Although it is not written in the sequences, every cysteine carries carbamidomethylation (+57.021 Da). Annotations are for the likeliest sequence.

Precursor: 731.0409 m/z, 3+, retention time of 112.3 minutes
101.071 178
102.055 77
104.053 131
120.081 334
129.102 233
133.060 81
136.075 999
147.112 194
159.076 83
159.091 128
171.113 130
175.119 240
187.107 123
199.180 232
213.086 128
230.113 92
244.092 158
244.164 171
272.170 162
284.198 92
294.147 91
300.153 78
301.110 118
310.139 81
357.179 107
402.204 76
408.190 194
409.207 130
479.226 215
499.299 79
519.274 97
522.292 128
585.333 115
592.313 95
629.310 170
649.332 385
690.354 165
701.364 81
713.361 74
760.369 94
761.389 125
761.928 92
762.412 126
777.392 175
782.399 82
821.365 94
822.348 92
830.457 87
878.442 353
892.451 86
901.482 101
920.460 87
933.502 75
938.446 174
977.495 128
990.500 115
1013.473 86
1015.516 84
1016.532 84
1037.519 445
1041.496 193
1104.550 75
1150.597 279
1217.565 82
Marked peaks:
147.112	y1
294.147	y2
408.190	y3
479.226	y4
592.313	y5
649.332	y6
777.392	y7
878.442	y8
1041.496	y9
171.113	b2
284.198	b3
629.310	b6
938.446	b9
1037.519	b10
1150.597	b11
129.102	y1-H2O
585.333	y6-CH4SO
760.369	y7-NH3
213.086	internal DP
230.113	internal TQ
300.153	internal GLE
310.139	internal DPP
409.207	internal PPDV
522.292	internal PPDVL
101.071	immonium Q
102.055	immonium E
104.053	immonium M
136.075	immonium Y
Match: LGLETDPPDVLYTQGLANM(ox)K
Confidence: 99%
Modified residues: oxidation on M19
Molecular formula: C96H155N23O33S
Calculated monoisotopic mass: 2190.0878 Da
Precursor error: +5.9 ppm
Measured neutral mass: 2190.101 Da
Residues the ladder does not order: L1-G2, E4-D6, P7-D9

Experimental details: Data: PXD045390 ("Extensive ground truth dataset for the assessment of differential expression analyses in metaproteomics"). The proteins had been digested by trypsin. Instrument: Orbitrap Exploris 480 (fragmentation by HCD).